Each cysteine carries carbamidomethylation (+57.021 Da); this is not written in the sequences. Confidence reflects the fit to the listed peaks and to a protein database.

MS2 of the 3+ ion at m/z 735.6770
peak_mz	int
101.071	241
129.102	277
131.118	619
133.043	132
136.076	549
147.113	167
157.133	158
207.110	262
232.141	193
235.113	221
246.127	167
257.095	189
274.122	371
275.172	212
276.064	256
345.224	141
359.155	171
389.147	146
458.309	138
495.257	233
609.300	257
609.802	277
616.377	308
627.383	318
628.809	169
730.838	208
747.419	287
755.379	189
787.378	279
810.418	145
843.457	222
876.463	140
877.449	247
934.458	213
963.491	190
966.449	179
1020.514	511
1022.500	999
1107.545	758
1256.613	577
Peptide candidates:
1. LCDSGVIGM(ox)PHPDAMIGYGAK: 99%
Mods: oxidation on M9
Calculated monoisotopic mass: 2204.0064 Da
Intensity explained: 48%
Cleavages seen: 10 of 20
Order not fixed by the main ion series: L1-C2, S4-V6, G8-M9, P10-H11, P12-D13, A14-I16, G17-Y18, G19-A20
Fragment ions:
  129.102 y1-H2O
  133.043 imm. C(cam)
  136.076 imm. Y
  147.113 y1
  246.127 a2
  274.122 b2
  275.172 y3
  359.155 int(DSGV)
  389.147 b3
  495.257 y5
  628.809 y12^2
  730.838 y14^2
  755.379 y15-CH4SO^2
  787.378 y15^2
  810.418 y8
  934.458 y19-CH4SO^2
  966.449 y19^2
  1022.500 y10
  1256.613 y12
Likely also present: YAQSGSEMSALLGR, charge 2, m/z 735.36; its peaks: y2 232.141, y3 345.224, y4 458.309, y6 616.377, y7 747.419, y8 876.463, y9 963.491, y10 1020.514, y11 1107.545

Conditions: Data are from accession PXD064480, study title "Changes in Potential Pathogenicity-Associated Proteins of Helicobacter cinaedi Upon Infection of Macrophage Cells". The sample under study is from Helicobacter cinaedi CCUG 18818 = ATCC BAA-847. Sample details: strain: ATCC BAA-847. Proteolysis: trypsin. MS used: Q Exactive HF.